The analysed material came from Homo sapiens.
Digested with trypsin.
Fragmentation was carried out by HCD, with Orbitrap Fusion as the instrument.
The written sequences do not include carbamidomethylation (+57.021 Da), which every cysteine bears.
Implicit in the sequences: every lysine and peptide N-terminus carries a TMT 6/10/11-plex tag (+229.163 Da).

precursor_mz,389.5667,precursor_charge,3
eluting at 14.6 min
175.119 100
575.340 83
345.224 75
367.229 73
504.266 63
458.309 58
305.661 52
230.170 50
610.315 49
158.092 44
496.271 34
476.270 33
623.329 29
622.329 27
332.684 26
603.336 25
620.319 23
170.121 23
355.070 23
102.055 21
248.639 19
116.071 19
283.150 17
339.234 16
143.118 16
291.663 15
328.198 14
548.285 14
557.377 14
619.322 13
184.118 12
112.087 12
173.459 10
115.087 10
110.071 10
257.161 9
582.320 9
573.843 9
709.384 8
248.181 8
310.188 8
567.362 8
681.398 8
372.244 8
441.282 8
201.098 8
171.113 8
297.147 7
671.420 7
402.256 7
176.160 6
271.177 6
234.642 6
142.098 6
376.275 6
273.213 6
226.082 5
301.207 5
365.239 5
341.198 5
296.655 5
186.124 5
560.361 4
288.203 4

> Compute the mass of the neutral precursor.
1165.678 Da [(m/z − 1.00728) × 3].

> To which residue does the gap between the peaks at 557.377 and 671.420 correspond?
The gap is 114.043, which matches asparagine (N), residue mass 114.043.

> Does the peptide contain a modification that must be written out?
None.

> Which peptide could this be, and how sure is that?
HENVIGIR
Reliability: high, 99%

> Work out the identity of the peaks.
imm(E) (102.055); imm(H) (110.071); imm(R-NH3) (112.087); internal-IG-CO (143.118); y1-NH3 (158.092); internal-IG (171.113); y1 (175.119); b1++ (184.118); whole tag (230.170); b2++ (248.639); y2-NH3 (271.177); y2 (288.203); b3-H2O++ (296.655); b3-NH3++ (297.147); b3++ (305.661); y3-NH3 (328.198); a1 (339.234); y3 (345.224); b1 (367.229); y4-NH3 (441.282); y4 (458.309); b2 (496.271); y5 (557.377); a3 (582.320); b3 (610.315); y6 (671.420); b4 (709.384)